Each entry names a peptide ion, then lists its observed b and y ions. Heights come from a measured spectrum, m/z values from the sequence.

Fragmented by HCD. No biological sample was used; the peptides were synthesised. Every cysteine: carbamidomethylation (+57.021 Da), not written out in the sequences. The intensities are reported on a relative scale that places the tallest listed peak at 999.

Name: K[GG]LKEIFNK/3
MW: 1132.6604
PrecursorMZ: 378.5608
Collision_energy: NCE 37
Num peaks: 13
147.113 589 y1
204.616 30 y3(2+)
261.156 999 y2
356.229 50 b2
389.727 70 y6(2+)
408.224 849 y3
446.269 40 y7(2+)
521.308 280 y4
613.367 60 b4
650.351 320 y5
778.446 200 y6
873.519 30 b6
891.530 60 y7

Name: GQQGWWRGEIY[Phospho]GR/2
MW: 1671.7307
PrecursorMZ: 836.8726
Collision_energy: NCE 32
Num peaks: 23
175.119 400 y1
186.087 270 b2
232.140 200 y2
314.146 80 b3
371.167 90 b4
465.713 50 y7(2+)
475.170 350 y3
557.247 110 b5
558.753 170 y8(2+)
588.254 470 y4
651.793 110 y9(2+)
680.303 420 y10(2+)
717.297 70 y5
744.333 230 y11(2+)
774.318 999 y6
899.427 400 b7
930.419 110 y7
956.449 70 b8
1085.491 480 b9
1116.499 100 y8
1198.575 280 b10
1441.605 60 b11
1498.626 120 b12

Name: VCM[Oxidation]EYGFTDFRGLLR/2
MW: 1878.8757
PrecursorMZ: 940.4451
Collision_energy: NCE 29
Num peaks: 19
175.119 440 y1
260.106 210 b2
288.203 50 y2
407.142 50 b3
438.756 50 y7(2+)
458.309 130 y4
536.184 130 b4
591.325 90 y10(2+)
672.857 430 y11(2+)
699.248 70 b5
737.378 80 y12(2+)
756.269 40 b6
761.478 999 y6
890.911 130 y14(2+)
1119.412 80 b9
1181.643 50 y10
1344.706 30 y11
1422.582 40 b11
1705.771 80 b14

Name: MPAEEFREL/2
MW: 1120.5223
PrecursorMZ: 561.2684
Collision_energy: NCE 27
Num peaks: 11
229.101 50 b2
300.138 80 b3
417.246 20 y3
429.180 30 b4
495.748 999 y8(2+)
558.223 20 b5
564.314 80 y4
693.357 110 y5
822.399 150 y6
893.436 280 y7
990.489 270 y8